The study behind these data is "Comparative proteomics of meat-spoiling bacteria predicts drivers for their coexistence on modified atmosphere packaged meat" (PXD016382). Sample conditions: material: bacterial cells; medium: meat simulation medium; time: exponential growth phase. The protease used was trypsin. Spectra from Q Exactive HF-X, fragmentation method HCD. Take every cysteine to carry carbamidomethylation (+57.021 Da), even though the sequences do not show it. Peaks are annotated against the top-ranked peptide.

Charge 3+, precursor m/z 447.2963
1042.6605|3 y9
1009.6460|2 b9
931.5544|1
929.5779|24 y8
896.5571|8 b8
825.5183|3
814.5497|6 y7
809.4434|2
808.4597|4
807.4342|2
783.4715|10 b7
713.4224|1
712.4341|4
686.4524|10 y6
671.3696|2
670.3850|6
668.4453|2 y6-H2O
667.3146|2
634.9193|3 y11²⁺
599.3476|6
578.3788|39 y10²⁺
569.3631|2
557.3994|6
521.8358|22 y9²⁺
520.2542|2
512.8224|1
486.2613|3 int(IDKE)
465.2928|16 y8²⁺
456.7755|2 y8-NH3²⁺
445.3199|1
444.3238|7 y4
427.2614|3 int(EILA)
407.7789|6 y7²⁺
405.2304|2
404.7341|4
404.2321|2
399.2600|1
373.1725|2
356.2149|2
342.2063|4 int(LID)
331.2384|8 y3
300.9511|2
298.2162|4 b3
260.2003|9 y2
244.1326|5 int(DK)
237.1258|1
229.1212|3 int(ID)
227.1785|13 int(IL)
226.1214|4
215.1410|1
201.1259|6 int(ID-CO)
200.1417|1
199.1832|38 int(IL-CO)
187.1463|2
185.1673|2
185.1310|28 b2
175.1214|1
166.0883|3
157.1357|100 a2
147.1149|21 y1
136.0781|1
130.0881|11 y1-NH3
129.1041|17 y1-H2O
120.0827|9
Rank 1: AILIDKEILAIK (99%)
Modifications: none
Matched intensity: 83%
Measured neutral mass: 1338.867 Da
Order not shown by the fragments: none